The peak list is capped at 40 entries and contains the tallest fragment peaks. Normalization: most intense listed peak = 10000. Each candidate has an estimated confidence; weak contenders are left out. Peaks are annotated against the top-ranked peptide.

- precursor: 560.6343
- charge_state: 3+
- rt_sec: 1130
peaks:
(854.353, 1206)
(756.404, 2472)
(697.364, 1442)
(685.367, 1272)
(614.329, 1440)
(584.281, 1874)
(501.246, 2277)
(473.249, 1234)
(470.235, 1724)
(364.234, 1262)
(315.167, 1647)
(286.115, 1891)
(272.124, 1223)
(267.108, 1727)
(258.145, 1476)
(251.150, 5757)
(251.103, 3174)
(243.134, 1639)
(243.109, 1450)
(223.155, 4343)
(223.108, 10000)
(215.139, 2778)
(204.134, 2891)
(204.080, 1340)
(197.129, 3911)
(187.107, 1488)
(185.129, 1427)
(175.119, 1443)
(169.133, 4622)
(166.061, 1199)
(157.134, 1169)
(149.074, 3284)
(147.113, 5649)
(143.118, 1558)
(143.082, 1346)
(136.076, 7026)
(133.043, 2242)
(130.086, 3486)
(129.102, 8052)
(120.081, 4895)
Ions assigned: {"129.102": "y1-H2O", "130.086": "y1-NH3", "136.076": "immonium Y", "143.082": "int(AA)", "147.113": "y1", "157.134": "int(IA-CO)", "185.129": "int(IA)", "187.107": "y2-NH3", "204.134": "y2", "223.108": "a2", "223.155": "int(LH-CO)", "251.103": "b2", "251.150": "int(LH)", "267.108": "int(HE)", "315.167": "y3-H2O", "364.234": "int(LHI)", "470.235": "y4", "473.249": "a4", "501.246": "b4", "584.281": "y5", "614.329": "b5", "685.367": "b6", "697.364": "y6", "756.404": "b7"}
Top candidate: SYLHIAAVQLNHEGK
Confidence: confident
Lower-ranked matches: n/a
Mods: none
Matched intensity: 67%
Precursor neutral mass: 1678.881 Da
Order taken from the database: S1-Y2, L3-H4, V8-Q9, H12-E13

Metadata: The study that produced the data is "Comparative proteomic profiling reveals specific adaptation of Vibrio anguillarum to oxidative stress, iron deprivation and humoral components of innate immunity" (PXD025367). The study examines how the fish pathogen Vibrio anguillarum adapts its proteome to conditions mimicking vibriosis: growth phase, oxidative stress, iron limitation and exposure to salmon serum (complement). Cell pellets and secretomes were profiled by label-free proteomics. Cultures in LB with 2% salt (LBs20) at 25°C harvested at several OD600 values or grown in M9va with salmon serum; pellet and secretome separated, bead homogenization, TCA precipitation, trypsin digestion, nanoLC-MS/MS on Ultimate 3000 with Q Exactive. Experimental condition: organism: Vibrio anguillarum. Digestion enzyme: trypsin. How were the spectra acquired? On Q Exactive, using HCD.